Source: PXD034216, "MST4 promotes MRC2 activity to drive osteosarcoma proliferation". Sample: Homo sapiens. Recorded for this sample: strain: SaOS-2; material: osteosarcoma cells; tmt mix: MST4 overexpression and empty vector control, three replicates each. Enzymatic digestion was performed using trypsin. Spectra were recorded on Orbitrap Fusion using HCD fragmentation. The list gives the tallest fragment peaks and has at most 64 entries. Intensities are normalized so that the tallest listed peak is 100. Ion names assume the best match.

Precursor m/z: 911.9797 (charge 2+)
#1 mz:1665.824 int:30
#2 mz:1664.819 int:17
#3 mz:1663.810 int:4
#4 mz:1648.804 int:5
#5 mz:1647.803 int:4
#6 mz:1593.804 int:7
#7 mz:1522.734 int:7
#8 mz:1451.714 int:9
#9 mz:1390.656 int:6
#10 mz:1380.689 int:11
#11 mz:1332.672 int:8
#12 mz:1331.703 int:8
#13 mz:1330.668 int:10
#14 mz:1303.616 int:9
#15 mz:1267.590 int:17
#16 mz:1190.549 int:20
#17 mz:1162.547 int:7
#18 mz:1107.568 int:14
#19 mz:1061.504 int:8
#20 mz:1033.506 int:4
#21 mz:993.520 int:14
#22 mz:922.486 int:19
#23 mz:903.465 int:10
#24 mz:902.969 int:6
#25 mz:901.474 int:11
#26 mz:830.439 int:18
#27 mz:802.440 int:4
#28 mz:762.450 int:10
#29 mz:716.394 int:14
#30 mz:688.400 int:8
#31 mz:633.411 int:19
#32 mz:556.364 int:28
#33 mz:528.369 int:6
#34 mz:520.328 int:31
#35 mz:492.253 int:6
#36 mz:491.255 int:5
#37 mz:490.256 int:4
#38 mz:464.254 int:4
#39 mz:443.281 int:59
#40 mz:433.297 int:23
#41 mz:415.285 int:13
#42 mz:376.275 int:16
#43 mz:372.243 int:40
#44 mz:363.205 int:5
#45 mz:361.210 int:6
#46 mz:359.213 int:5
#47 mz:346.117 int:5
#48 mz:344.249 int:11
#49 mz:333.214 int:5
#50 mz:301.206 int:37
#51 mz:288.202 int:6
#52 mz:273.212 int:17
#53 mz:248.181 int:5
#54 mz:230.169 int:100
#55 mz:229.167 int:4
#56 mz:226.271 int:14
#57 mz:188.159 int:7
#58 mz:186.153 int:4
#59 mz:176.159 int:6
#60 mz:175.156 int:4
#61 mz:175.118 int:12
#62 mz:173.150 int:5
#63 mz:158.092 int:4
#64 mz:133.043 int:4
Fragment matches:
376.275	y(1)
433.297	y(2)
520.328	y(3)
633.411	y(4)
762.450	y(5)
922.486	y(6)
993.520	y(7)
1107.568	y(8)
1267.590	y(9)
1380.689	y(10)
1451.714	y(11)
301.206	b(1)
372.243	b(2)
443.281	b(3)
556.364	b(4)
716.394	b(5)
830.439	b(6)
901.474	b(7)
1061.504	b(8)
1190.549	b(9)
1390.656	b(11)
273.212	a(1)
344.249	a(2)
415.285	a(3)
528.369	a(4)
688.400	a(5)
802.440	a(6)
1033.506	a(8)
1162.547	a(9)
902.969	precursor-H2O++
903.465	precursor-NH3++
346.117	internal C[+57.0215]NA
133.043	imm C(cam)
230.169	whole tag
Peptide candidates:
1. [+229.1629]-AAALC[+57.0215]NAC[+57.0215]ELSGK[+229.1629]: very strong
Elemental formula: C70[13C]8H133N19[15N]2O24S2; Monoisotopic mass: 1821.9483 Da; Mass error: -1.9 ppm; Bond coverage: 12 of 12; From protein: Trafficking protein particle complex subunit 11 (TRAPPC11, Q7Z392); Protein positions: 158-170; Residues whose order the peaks leave open: none